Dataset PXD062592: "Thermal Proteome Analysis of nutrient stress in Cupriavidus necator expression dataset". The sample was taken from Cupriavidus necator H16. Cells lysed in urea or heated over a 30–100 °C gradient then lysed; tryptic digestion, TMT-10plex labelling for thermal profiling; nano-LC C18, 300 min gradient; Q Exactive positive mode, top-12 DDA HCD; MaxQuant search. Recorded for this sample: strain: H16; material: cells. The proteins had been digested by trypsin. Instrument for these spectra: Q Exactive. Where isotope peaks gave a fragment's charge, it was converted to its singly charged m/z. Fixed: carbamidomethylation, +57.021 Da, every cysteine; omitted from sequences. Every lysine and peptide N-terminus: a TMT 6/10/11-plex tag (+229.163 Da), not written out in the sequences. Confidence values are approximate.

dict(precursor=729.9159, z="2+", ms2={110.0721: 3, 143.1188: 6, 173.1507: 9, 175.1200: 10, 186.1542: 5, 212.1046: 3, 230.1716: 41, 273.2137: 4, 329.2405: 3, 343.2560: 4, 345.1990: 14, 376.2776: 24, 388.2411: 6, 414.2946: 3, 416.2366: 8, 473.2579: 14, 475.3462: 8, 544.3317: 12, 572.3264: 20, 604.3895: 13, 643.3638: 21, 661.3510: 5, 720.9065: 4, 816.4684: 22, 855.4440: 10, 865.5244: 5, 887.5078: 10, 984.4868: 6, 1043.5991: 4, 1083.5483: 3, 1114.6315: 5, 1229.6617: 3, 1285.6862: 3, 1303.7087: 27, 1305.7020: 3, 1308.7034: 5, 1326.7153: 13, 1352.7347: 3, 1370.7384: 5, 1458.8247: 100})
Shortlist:
* DAGVAPDEVK - near certain, 99%
PTMs: only the fixed ones
Mass error: +2.8 ppm
Intensity explained: 74%
Bond coverage: 8 of 9
Source protein: Chaperone protein HscA homolog (hscA, Q0KCG7)
Protein positions: 324-333
Order not fixed by the main ion series: P6-D7
Ions assigned: cleaved tag at 230.1716, b1 at 345.1990, y1 at 376.2776, a2 at 388.2411, b2 at 416.2366, b3 at 473.2579, y2 at 475.3462, a4 at 544.3317, b4 at 572.3264, y3 at 604.3895, b5 at 643.3638, prec-H2O²⁺ at 720.9065, y5 at 816.4684, b7 at 855.4440, y6 at 887.5078, b8 at 984.4868, y8 at 1043.5991, b9 at 1083.5483, y9 at 1114.6315, prec at 1458.8247